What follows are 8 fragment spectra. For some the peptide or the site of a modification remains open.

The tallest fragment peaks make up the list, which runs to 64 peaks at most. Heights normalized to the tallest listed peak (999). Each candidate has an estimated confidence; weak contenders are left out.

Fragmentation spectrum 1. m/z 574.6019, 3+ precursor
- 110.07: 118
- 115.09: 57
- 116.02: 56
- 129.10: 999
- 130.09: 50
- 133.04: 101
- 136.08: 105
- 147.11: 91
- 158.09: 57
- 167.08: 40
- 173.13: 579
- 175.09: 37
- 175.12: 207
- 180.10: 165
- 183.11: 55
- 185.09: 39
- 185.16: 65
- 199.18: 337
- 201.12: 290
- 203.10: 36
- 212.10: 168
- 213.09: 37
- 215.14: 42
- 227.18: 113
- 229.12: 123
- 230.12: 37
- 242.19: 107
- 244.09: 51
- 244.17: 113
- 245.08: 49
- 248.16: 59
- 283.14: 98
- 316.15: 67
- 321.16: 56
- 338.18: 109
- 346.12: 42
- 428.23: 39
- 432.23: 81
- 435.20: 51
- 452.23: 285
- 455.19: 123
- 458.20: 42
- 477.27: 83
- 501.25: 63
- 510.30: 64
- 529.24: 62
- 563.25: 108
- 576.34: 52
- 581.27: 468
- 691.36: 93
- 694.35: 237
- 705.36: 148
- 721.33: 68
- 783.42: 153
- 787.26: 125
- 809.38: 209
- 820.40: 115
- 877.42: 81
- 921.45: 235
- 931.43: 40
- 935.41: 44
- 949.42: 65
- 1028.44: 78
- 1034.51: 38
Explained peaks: 175.12 = y1 | 338.18 = y2 | 452.23 = y3 | 581.27 = y4 | 694.35 = y5 | 809.38 = y6 | 242.19 = b2 | 1028.44 = b10 | 158.09 = y1-NH3 | 321.16 = y2-NH3 | 435.20 = y3-NH3 | 563.25 = y4-H2O | 244.09 = int(AGN(deam)) | 283.14 = int(PNA) | 455.19 = int(PNAGN(deam)) | 133.04 = immonium C(cam) | 136.08 = immonium Y
Putative peptide: LKPNAGN(deam)GC(cam)DLENYR, probability 80%; alternatively LKPN(deam)AGNGC(cam)DLENYR, probability 10%
Positional isomers that this scan does not fully resolve.

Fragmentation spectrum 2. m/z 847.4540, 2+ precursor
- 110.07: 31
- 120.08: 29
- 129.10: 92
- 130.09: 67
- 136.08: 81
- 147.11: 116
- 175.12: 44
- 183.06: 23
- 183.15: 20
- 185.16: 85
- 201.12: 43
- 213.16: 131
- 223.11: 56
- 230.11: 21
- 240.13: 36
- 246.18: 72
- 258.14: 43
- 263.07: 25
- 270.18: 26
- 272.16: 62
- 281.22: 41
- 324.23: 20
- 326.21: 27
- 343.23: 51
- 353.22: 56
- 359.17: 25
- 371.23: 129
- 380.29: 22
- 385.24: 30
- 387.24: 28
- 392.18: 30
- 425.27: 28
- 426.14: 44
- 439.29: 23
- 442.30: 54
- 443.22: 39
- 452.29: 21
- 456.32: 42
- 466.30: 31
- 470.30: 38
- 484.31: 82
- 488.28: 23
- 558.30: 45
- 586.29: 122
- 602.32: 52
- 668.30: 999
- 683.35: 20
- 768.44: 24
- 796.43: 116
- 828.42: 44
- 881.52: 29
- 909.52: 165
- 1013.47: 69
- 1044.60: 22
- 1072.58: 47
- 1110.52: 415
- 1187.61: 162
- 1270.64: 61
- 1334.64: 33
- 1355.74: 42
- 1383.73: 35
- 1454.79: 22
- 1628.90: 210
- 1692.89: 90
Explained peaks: 147.11 = y1 | 246.18 = y2 | 359.17 = b3 | 586.29 = b5 | 683.35 = b6 | 796.43 = b7 | 909.52 = b8 | 1072.58 = b9 | 1187.61 = b10 | 1334.64 = b11 | 129.10 = y1-H2O | 130.09 = y1-NH3 | 442.30 = y4-CH4SO | 1270.64 = b11-CH4SO | 1383.73 = b12-CH4SO | 558.30 = a5 | 768.44 = a7 | 881.52 = a8 | 1692.89 = p | 324.23 = int(PIL) | 392.18 = int(LYD) | 602.32 = int(PILYD) | 136.08 = immonium Y
Putative peptide: SRDQVPILYDM(ox)LVK isolated at M+1, probability 99%
Formula: C75H125N19O23S
Cleavages seen: 10 of 13
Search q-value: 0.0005

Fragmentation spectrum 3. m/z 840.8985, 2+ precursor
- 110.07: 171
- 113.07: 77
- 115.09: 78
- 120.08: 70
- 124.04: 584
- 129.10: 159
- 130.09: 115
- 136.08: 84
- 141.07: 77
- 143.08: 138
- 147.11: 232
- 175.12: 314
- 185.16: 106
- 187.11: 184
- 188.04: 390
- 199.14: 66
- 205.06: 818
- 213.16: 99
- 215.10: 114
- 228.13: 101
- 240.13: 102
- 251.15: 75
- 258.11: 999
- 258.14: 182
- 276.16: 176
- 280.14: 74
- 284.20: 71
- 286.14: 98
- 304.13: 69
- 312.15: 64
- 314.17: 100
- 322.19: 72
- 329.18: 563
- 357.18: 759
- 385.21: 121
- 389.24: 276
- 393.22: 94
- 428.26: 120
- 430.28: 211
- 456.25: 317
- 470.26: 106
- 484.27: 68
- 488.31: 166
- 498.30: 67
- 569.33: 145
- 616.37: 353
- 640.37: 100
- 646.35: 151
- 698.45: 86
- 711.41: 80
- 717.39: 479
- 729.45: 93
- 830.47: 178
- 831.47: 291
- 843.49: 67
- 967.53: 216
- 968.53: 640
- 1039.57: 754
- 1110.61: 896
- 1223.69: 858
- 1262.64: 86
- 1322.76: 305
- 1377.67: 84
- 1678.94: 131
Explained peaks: 147.11 = y1 | 276.16 = y2 | 389.24 = y3 | 488.31 = y4 | 616.37 = y6 | 729.45 = y7 | 843.49 = y8 | 1262.64 = y11 | 1377.67 = y12 | 205.06 = b2 | 304.13 = b3 | 129.10 = y1-H2O | 130.09 = y1-NH3 | 258.14 = y2-H2O | 141.07 = b2-CH4SO | 240.13 = b3-CH4SO
Putative peptide: GM(ox)VDSNW(diox)NIGAVLEK, probability 85%
Formula: C71H113N19O26S
Cleavages seen: 10 of 14
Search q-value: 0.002

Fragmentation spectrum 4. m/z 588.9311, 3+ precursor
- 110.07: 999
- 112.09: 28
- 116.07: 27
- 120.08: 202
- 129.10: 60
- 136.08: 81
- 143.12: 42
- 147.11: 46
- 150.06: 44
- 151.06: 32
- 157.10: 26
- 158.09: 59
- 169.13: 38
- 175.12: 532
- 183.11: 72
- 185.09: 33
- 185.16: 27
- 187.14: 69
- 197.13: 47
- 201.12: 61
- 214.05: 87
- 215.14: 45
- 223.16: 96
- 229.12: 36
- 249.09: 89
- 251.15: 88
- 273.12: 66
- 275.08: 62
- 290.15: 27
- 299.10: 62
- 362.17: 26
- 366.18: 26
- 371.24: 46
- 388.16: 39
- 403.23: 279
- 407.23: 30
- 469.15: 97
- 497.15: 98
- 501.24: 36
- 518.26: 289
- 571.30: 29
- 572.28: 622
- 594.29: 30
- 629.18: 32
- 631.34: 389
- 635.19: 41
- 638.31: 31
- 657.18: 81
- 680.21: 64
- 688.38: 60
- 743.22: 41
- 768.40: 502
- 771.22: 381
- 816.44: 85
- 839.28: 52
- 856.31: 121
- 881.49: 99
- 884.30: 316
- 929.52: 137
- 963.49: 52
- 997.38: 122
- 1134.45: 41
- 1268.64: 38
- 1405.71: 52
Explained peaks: 175.12 = y1 | 290.15 = y2 | 403.23 = y3 | 518.26 = y4 | 631.34 = y5 | 768.40 = y6 | 881.49 = y7 | 1268.64 = y10 | 1405.71 = y11 | 497.15 = b4 | 657.18 = b5 | 771.22 = b6 | 884.30 = b7 | 997.38 = b8 | 1134.45 = b9 | 158.09 = y1-NH3 | 273.12 = y2-NH3 | 469.15 = a4 | 629.18 = a5 | 743.22 = a6 | 856.31 = a7 | 201.12 = int(ID-CO) | 223.16 = int(LH-CO) | 229.12 = int(ID) | 251.15 = int(LH) | 275.08 = int(C(cam)N) | 366.18 = int(HID) | 388.16 = int(C(cam)NI) | 110.07 = immonium H | 112.09 = immonium R-NH3
Putative peptide: C(pyrocam)DTHC(cam)NILHIDIDR, probability 70%

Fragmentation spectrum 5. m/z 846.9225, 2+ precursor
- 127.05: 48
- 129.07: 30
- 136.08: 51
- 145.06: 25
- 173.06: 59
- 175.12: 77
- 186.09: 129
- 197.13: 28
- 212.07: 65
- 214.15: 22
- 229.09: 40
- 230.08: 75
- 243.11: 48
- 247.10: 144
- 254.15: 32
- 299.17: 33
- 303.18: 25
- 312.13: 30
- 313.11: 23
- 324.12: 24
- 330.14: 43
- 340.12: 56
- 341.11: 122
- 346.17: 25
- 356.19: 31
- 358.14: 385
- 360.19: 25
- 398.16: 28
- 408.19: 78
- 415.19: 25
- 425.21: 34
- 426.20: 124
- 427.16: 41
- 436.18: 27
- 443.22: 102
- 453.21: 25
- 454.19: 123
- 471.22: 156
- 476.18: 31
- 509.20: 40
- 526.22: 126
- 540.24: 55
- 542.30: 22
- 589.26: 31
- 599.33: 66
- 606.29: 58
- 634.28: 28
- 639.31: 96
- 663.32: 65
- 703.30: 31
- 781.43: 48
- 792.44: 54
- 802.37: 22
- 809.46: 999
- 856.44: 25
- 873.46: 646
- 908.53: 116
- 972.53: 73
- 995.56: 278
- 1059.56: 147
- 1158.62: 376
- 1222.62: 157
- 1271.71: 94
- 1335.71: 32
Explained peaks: 175.12 = y1 | 303.18 = y2 | 663.32 = y6 | 873.46 = y8 | 972.53 = y9 | 1059.56 = y10 | 1222.62 = y11 | 1335.71 = y12 | 173.06 = b2 | 230.08 = b3 | 358.14 = b4 | 471.22 = b5 | 634.28 = b6 | 542.30 = y5-CH4SO | 599.33 = y6-CH4SO | 809.46 = y8-CH4SO | 856.44 = y8-NH3 | 908.53 = y9-CH4SO | 995.56 = y10-CH4SO | 1158.62 = y11-CH4SO | 1271.71 = y12-CH4SO | 212.07 = b3-H2O | 340.12 = b4-H2O | 341.11 = b4-NH3 | 453.21 = b5-H2O | 454.19 = b5-NH3 | 703.30 = b7-H2O | 802.37 = b8-H2O | 145.06 = a2 | 330.14 = a4 | 443.22 = a5 | 606.29 = a6 | 243.11 = int(GGQ) | 299.17 = int(GQI) | 356.19 = int(GGQI) | 136.08 = immonium Y
Putative peptide: N(deam)GGQIYSVPIGGM(ox)VQR, probability 95%
Formula: C72H117N21O24S
Cleavages seen: 10 of 15
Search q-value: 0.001

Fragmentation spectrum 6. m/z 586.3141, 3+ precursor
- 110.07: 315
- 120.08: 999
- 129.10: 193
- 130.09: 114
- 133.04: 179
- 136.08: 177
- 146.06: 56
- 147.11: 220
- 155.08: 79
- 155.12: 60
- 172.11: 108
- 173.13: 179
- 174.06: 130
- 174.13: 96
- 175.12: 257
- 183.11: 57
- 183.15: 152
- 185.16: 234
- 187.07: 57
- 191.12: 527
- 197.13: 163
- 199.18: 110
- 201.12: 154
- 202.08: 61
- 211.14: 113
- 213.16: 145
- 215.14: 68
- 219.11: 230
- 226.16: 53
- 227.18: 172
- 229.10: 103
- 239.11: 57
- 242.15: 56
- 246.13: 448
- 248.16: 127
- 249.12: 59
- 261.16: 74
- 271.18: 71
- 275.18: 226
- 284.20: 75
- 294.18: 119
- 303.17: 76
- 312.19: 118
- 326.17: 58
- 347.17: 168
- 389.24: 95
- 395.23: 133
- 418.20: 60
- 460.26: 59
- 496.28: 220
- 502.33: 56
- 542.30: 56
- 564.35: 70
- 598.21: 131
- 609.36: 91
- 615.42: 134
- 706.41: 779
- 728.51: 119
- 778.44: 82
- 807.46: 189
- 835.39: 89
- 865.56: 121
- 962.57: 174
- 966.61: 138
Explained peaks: 175.12 = y1 | 502.33 = y4 | 615.42 = y5 | 728.51 = y6 | 865.56 = y7 | 966.61 = y8 | 271.18 = y2-NH3 | 133.04 = a1 | 246.13 = a2 | 110.07 = immonium H
Putative peptide: C(cam)LDAGC(cam)LTHIITLLR isolated at M+1, probability 90%
Formula: C75H130N22O22S2
Cleavages seen: 6 of 14
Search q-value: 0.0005

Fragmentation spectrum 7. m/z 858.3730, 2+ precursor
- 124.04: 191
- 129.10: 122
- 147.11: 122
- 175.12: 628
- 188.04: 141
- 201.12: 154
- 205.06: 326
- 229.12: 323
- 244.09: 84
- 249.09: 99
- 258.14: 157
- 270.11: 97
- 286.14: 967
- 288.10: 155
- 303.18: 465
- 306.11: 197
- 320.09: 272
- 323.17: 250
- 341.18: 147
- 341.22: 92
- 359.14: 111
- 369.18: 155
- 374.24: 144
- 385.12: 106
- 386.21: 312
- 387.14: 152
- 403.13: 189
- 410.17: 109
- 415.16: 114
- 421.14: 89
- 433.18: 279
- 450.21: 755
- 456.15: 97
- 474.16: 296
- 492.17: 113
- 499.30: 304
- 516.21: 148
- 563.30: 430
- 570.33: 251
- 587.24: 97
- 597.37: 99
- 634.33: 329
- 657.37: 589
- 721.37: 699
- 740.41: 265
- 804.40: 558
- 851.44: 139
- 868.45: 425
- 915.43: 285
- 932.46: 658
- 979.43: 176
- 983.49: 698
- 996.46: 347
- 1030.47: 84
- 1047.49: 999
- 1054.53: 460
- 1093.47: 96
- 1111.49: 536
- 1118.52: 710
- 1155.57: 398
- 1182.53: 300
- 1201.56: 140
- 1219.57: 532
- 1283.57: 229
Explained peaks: 175.12 = y1 | 303.18 = y2 | 996.46 = y8 | 1111.49 = y9 | 1182.53 = y10 | 1283.57 = y11 | 229.12 = b2 | 286.14 = b3 | 433.18 = b4 | 979.43 = y8-NH3 | 1093.47 = y9-H2O | 369.18 = b4-CH4SO | 415.16 = b4-H2O | 516.21 = b5-H2O | 587.24 = b6-H2O | 201.12 = a2 | 258.14 = a3 | 306.11 = int(GM(ox)T) | 320.09 = int(DGM(ox)) | 421.14 = int(DGM(ox)T)
Putative peptide: LDGM(ox)TADQM(diox)SALMQR, probability 65%; alternatively LDGM(ox)TADQMSALM(diox)QR, probability 20%
Positional isomers that this scan does not fully resolve.

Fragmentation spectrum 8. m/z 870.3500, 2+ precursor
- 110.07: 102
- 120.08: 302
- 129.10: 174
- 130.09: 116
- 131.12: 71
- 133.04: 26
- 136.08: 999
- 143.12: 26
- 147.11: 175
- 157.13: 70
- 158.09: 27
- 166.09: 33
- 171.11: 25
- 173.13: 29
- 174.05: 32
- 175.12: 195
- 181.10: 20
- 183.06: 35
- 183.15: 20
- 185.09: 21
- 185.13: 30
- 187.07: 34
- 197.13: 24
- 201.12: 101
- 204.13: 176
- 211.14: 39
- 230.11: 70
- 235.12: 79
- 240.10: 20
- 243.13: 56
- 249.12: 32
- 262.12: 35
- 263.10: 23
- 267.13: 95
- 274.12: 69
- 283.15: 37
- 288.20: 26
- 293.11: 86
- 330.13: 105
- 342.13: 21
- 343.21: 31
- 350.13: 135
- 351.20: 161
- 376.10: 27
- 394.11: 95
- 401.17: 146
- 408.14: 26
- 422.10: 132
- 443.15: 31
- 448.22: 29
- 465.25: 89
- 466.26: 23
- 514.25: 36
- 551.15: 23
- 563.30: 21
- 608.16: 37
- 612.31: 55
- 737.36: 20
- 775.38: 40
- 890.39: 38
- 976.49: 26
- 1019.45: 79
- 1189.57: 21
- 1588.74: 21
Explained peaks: 147.11 = y1 | 204.13 = y2 | 351.20 = y3 | 465.25 = y4 | 612.31 = y5 | 775.38 = y6 | 890.39 = y7 | 1019.45 = y8 | 1189.57 = y10 | 422.10 = b3 | 551.15 = b4 | 608.16 = b5 | 129.10 = y1-H2O | 130.09 = y1-NH3 | 448.22 = y4-NH3 | 394.11 = a3 | 143.12 = int(GL-CO) | 171.11 = int(GL) | 187.07 = int(EG) | 243.13 = int(LE) | 262.12 = int(FN) | 293.11 = int(YE) | 350.13 = int(YEG) | 408.14 = int(DYE) | 120.08 = immonium F | 136.08 = immonium Y
Putative peptide: C(pyrocam)DYEGLEDYFNFGK, probability 70%

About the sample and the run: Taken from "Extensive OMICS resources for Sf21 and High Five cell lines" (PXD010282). The study's record names Spodoptera frugiperda and Trichoplusia ni. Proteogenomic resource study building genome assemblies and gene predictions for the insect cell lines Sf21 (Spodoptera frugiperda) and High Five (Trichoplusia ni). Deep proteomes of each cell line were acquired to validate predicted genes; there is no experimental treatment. Protein digestion was performed with trypsin. Fragment peaks have been charge-reduced to 1+ wherever their charge could be determined.